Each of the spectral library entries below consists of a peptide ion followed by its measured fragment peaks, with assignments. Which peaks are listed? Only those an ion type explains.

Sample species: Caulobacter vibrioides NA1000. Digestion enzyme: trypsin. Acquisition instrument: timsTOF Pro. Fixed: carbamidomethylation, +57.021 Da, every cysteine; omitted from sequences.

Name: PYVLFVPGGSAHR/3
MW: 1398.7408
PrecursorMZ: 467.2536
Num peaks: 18
233.127 10 a2
261.122 15 b2
295.151 2 y2-NH3
312.180 3 y2
360.190 32 b3
383.208 2 y3
445.277 7 a4
470.249 2 y4
473.275 22 b4
509.254 3 y5-H2O
510.238 3 y5-NH3
527.265 15 y5
584.289 56 y6
592.350 13 a5
620.341 20 b5
664.314 14 y7-NH3
681.341 100 y7
719.421 2 b6
Chance of being right: 99%